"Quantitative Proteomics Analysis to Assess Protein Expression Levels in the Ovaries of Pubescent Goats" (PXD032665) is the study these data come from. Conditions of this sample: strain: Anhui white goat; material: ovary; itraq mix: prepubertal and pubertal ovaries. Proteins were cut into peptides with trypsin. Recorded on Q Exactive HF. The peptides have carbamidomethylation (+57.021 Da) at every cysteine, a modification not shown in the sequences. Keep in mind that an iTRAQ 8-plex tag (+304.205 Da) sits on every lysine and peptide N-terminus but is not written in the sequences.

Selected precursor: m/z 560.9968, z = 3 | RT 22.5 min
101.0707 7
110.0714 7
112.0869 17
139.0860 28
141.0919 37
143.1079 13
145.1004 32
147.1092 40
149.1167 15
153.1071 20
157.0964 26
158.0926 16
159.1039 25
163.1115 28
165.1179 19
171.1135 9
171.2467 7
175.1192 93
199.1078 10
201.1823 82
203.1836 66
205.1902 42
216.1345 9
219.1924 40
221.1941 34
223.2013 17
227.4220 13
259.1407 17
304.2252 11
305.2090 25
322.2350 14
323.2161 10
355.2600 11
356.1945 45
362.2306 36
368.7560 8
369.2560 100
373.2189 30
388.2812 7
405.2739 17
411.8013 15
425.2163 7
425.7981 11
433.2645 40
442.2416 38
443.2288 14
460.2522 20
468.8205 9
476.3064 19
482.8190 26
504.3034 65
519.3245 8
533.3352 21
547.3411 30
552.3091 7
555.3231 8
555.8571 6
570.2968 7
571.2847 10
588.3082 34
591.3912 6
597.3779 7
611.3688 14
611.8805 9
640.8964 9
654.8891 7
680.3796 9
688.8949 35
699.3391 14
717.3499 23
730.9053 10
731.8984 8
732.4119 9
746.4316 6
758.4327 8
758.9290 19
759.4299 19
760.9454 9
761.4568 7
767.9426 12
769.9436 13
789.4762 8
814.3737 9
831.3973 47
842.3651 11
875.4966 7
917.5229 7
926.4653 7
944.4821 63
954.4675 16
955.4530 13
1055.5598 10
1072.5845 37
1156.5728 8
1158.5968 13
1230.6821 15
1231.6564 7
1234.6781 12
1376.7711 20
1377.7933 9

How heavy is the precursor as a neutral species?
The neutral mass is 1679.969 Da, from (m/z − 1.00728) × 3.

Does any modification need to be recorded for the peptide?
No.

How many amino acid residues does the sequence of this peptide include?
9 amino acid residues.

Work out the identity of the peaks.
175.1192: y_1 +R, 373.2189: y_3 +PT, 460.2522: y_4 +S, 588.3082: y_5 +Q, 717.3499: y_6 +E, 831.3973: y_7 +N, 944.4821: y_8 +L, 369.2560: b_1 2+ +K, 425.7981: b_2 2+ +L, 482.8190: b_3 2+ +N, 547.3411: b_4 2+ +E, 611.3688: b_5 2+ +Q, 654.8891: b_6 2+ +S, 158.0926: y_1-NH3, 259.1407: y_2-NH3, 356.1945: y_3-NH3, 442.2416: y_4-H2O, 443.2288: y_4-NH3, 570.2968: y_5-H2O, 571.2847: y_5-NH3, 699.3391: y_6-H2O, 814.3737: y_7-NH3, 926.4653: y_8-H2O, 555.3231: prec-NH3 3+, 101.0707: immonium Q, 112.0869: immonium R-NH3, 305.2090: intact tag

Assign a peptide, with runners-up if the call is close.
1) KLNEQSPTR [near certain, 99%]

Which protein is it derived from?
Vesicle-trafficking protein SEC22b (SEC22B, A0A8C2NFH2), residues 43 to 51.

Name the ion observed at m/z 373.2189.
m/z 373.2189 is assigned as y_3, that is, the last 3 residues (PTR), charge 1+.

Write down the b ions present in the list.
b1, b2, b3, b4, b5 and b6.